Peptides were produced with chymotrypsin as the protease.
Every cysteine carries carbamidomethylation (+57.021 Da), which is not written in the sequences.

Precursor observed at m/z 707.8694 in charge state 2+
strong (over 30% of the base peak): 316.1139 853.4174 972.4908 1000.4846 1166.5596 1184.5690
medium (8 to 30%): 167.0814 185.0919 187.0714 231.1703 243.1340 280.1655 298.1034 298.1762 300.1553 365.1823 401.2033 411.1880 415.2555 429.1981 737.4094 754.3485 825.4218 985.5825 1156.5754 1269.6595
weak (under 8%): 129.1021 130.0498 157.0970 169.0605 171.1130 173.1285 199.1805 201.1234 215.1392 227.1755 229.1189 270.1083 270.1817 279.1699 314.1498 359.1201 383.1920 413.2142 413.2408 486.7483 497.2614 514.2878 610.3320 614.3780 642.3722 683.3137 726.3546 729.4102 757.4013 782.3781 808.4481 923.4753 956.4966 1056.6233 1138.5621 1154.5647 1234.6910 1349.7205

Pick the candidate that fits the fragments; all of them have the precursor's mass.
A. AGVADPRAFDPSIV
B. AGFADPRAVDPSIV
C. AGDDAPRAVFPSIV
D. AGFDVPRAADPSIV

C

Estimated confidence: secure
Explained peaks:
m/z 157.0970: internal-PS-CO
m/z 167.0814: internal-PS-H2O
m/z 171.1130: internal-AV
m/z 173.1285: internal-SI-CO
m/z 185.0919: internal-PS
m/z 187.0714: internal-DA
m/z 201.1234: internal-SI
m/z 231.1703: y2
m/z 280.1655: internal-PSI-H2O
m/z 298.1762: internal-PSI
m/z 359.1201: b4
m/z 415.2555: y4
m/z 683.3137: b7
m/z 726.3546: a8
m/z 754.3485: b8
m/z 825.4218: a9
m/z 853.4174: b9
m/z 972.4908: a10
m/z 985.5825: y9
m/z 1000.4846: b10
m/z 1056.6233: y10
m/z 1156.5754: a12
m/z 1166.5596: b12-H2O
m/z 1184.5690: b12
m/z 1269.6595: y12-NH3